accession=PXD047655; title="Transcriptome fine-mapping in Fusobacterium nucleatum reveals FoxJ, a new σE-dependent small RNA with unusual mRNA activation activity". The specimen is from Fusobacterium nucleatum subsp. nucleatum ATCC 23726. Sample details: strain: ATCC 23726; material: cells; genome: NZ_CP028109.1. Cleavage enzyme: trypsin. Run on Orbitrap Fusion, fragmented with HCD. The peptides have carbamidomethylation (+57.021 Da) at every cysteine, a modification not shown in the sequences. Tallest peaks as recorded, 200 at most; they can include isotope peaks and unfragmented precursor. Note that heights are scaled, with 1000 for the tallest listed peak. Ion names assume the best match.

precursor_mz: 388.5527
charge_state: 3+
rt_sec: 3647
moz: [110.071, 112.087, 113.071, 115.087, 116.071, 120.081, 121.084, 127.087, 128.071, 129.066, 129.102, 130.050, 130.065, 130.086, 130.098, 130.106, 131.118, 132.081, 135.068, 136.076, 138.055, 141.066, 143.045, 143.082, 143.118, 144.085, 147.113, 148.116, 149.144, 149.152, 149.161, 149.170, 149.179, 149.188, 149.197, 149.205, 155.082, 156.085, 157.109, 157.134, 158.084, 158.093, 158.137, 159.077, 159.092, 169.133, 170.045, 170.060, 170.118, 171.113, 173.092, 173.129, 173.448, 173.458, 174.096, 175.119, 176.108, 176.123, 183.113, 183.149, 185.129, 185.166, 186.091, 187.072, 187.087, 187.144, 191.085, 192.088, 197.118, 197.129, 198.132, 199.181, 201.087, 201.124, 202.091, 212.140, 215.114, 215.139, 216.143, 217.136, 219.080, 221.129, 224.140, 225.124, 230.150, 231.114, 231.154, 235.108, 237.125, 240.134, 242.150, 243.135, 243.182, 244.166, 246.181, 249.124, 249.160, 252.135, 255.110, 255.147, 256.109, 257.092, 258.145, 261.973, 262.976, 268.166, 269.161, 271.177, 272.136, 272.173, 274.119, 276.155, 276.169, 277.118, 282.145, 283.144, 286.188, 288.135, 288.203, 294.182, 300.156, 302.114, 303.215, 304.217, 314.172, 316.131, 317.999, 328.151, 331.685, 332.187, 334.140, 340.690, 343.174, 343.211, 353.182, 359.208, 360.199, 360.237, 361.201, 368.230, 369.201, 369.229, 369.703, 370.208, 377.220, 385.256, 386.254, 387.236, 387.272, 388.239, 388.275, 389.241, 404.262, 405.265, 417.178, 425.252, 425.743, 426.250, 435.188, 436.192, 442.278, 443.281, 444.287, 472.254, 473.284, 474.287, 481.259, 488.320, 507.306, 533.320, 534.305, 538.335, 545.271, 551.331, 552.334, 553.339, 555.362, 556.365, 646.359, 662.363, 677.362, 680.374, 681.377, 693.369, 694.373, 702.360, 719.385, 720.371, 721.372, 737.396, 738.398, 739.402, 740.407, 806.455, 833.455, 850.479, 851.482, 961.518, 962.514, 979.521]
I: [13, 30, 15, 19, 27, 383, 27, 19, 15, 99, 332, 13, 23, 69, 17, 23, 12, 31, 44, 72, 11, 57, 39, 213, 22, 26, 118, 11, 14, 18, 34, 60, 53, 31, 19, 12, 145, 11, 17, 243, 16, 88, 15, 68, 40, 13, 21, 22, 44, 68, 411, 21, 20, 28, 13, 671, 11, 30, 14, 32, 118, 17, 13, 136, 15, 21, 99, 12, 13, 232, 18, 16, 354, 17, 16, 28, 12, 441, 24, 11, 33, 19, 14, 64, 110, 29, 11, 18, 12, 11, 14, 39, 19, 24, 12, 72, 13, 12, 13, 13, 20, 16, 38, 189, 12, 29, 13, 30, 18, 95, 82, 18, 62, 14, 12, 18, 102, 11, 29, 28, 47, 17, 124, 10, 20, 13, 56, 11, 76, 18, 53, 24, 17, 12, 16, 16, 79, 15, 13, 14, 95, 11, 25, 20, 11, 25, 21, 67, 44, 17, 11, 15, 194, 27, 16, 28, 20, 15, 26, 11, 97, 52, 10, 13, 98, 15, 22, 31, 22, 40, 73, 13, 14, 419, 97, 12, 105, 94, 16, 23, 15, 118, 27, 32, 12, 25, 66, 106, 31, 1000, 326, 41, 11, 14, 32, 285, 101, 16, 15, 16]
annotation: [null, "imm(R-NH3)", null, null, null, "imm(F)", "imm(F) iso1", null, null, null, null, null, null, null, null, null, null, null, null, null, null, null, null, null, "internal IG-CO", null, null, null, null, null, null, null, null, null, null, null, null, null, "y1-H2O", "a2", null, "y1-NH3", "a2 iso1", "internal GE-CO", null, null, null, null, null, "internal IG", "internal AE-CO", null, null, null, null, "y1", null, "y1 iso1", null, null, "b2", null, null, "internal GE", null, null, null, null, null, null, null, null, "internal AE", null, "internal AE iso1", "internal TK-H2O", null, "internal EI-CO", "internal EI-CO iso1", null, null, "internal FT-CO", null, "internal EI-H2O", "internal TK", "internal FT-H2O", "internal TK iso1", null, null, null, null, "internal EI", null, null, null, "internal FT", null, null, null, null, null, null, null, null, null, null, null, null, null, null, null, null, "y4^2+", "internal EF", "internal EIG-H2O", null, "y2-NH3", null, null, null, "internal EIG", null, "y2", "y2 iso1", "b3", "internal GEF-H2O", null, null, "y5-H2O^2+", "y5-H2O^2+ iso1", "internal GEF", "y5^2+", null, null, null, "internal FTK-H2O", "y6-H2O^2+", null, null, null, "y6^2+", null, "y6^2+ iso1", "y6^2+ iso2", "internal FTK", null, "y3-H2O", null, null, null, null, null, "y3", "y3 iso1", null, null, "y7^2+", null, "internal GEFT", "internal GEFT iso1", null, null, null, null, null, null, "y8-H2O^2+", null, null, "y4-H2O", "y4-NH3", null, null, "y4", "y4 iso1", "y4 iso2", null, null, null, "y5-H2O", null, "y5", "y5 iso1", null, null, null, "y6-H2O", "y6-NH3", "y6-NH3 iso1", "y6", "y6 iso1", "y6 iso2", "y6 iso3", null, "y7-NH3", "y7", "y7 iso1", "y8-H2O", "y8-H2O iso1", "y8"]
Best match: IAEIGEFTKR
Match confidence: almost certain
Competing matches: none
Mods: none; Formula: C52H86N14O16; Calculated monoisotopic mass: 1162.6346 Da; Mass error: +1.4 ppm; Cleavages seen: 8 of 9; Source protein: tRNA modification GTPase MnmE (mnmE, Q8RHA2); Residues: 108-117; Stretches of unproven order: I1-A2